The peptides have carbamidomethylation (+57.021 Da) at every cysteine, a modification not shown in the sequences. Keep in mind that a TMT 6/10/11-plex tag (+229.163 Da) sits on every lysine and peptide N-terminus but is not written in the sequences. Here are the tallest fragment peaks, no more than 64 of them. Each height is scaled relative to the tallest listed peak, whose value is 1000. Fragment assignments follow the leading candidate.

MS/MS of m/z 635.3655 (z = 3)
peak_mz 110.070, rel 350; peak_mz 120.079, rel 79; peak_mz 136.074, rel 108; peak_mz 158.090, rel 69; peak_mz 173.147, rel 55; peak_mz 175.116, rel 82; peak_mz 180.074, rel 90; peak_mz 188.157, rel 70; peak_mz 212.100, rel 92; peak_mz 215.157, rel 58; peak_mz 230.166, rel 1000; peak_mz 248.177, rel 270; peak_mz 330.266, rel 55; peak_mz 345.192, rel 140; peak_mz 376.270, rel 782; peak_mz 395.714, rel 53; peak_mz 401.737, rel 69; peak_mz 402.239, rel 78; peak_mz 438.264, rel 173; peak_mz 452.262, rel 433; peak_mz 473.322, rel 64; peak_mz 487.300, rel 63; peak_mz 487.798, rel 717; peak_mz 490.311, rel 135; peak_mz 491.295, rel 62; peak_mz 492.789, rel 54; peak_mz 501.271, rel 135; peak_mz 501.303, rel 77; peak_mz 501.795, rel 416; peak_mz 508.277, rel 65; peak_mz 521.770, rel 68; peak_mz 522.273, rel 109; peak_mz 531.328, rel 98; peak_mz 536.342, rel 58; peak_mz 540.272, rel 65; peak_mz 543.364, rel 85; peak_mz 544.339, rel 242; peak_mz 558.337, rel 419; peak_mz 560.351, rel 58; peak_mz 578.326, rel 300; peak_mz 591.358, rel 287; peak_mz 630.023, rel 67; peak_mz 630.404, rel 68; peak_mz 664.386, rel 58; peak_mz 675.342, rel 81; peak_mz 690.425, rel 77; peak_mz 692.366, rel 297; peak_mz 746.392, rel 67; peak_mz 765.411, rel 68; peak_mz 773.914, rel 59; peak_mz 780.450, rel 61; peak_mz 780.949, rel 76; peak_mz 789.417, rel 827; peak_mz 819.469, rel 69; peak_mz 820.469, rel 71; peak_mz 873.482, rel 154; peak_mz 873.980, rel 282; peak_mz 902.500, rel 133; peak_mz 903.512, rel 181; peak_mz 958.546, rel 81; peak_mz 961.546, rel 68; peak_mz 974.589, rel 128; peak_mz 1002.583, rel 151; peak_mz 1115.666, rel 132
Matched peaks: 376.270: y1 +K, 491.295: y2 +D, 578.326: y3 +S, 692.366: y4 +N, 789.417: y5 +P, 902.500: y6 +L, 780.450: y11++, 345.192: b1 +N[Deamidated], 903.512: b5, 452.262: b5++, 1002.583: b6 +V, 501.795: b6++, 1115.666: b7 +L, 558.337: b7++, 675.342: y4-NH3, 492.789: b6-H2O++, 974.589: a6, 212.100: int(PN), 230.166: whole tag, 780.949: y11++ 13C
First choice: N[Deamidated]GKGSVLPNSDK (confidence 99%)
Theoretical neutral mass: 1903.0983 Da
Explained intensity: 53%
Bond coverage: 8 of 11
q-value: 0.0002
Protein: Sterol carrier protein 2 (Scp2, P32020)
Taxon: Mus musculus
Precursor neutral mass: 1903.075 Da
Order taken from the database: G2-S5

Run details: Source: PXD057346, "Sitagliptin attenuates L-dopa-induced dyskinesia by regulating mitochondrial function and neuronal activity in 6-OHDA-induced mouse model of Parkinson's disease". The analysed material came from Mus musculus. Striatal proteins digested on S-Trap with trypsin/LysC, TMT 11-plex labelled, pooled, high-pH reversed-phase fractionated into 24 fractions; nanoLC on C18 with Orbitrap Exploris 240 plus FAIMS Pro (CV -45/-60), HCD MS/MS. Experimental condition: run type: fraction series; material: striatum; mixed conditions: vehicle + L-dopa and sitagliptin + L-dopa; fraction: fraction 01. Protease for the digest: trypsin. Which instrument and fragmentation? Orbitrap Exploris 240 and HCD.